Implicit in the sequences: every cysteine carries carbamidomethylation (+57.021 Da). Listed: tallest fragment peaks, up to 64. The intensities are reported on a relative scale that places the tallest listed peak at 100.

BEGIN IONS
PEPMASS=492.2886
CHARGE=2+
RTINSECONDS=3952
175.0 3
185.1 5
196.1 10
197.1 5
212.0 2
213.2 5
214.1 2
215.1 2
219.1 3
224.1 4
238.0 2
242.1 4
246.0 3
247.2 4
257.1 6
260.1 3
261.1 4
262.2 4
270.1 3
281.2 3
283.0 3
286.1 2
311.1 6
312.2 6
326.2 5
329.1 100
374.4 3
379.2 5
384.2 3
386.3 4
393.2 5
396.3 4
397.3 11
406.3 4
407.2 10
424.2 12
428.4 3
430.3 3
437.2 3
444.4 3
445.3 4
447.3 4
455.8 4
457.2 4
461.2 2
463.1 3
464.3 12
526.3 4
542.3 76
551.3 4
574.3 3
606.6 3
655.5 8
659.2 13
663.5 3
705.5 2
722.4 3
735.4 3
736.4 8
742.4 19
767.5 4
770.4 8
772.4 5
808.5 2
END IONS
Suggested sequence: QLSIPAAQR
Conf.: confident
Mods: none
Calculated mass: 982.5560 Da
Bonds covered: 5 of 8
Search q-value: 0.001
Observed mass: 982.563 Da
Peak assignments: 175.0 is y1 | 445.3 is y4 | 542.3 is y5 | 655.5 is y6 | 742.4 is y7 | 242.1 is b2 | 329.1 is b3 | 286.1 is y2-17 | 224.1 is b2-18 | 311.1 is b3-18 | 312.2 is b3-17 | 424.2 is b4-18

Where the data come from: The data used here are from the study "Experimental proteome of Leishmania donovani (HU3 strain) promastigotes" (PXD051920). Source organism: Leishmania donovani. Protein cleavage by trypsin. Spectra from LTQ Orbitrap Velos. Fragment m/z values are accurate only to about 0.5.